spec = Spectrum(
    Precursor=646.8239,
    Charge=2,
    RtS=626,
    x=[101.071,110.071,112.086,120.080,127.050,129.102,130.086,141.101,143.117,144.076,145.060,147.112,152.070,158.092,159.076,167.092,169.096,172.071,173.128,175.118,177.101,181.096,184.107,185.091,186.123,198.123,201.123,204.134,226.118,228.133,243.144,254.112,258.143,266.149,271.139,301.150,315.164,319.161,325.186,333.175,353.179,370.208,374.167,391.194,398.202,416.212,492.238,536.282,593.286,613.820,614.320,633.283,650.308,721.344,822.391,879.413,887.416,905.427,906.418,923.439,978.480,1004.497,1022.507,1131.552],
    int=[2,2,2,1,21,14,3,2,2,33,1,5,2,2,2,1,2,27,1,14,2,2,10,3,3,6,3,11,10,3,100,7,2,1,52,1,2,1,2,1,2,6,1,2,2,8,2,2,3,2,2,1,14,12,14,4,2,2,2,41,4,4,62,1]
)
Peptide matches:
#1 (+57.02)-NVVTTAGTTSER, probability 80%
Precursor neutral mass: 1291.633 Da
Identified fragments: 112.086 immonium R-NH3, 144.076 a1, 158.092 y1-NH3, 159.076 internal GT, 172.071 b1, 173.128 internal VT-CO, 175.118 y1, 201.123 internal VT, 243.144 a2, 254.112 b2-NH3, 271.139 b2, 353.179 b3-NH3, 370.208 b3, 374.167 y3-NH3, 391.194 y3, 492.238 y4, 593.286 y5, 633.283 y6-NH3, 650.308 y6, 721.344 y7, 822.391 y8, 905.427 y9-H2O, 906.418 y9-NH3, 923.439 y9, 1004.497 y10-H2O, 1022.507 y10

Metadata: Cleaved with trypsin. Spectra were acquired by HCD fragmentation; the instrument was Q Exactive HF.